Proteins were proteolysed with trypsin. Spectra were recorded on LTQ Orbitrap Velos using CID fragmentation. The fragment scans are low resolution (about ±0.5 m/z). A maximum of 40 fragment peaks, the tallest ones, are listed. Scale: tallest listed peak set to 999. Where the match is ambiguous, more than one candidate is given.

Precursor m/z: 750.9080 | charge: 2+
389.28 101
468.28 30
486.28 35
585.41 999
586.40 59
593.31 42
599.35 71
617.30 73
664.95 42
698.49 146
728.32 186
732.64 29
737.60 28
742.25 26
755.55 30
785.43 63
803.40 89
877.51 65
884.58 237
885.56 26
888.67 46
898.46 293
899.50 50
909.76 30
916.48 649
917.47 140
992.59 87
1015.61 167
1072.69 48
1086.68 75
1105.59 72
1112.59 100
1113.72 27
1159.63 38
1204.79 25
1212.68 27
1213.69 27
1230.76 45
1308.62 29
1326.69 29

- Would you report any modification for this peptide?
  No, nothing to report.

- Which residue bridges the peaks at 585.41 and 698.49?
  The match is leucine or isoleucine (L/I): gap 113.08, residue mass 113.08.

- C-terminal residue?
  Arginine, symbol R.

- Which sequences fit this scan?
  ATLEAMEGLPVTIR - 0.99

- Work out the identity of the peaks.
  389.28 [y3 +TIR], 585.41 [y5 +PV], 698.49 [y6 +L], 755.55 [y7 +G], 884.58 [y8 +E], 1015.61 [y9 +M], 1086.68 [y10 +A], 664.95 [y12(2+) +LE], 486.28 [b5], 617.30 [b6 +M], 803.40 [b8 +EG], 916.48 [b9 +L], 1112.59 [b11 +PV], 1213.69 [b12 +T], 1326.69 [b13 +I], 737.60 [y7-18], 468.28 [b5-18], 599.35 [b6-18], 728.32 [b7-18], 785.43 [b8-18], 898.46 [b9-18], 1308.62 [b13-18], 586.40 [y5 13C], 885.56 [y8 13C], 917.47 [b9 13C], 1113.72 [b11 13C]

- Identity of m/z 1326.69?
  That's b13 at m/z 1326.69, in other words the first 13 residues (ATLEAMEGLPVTI), charge 1+.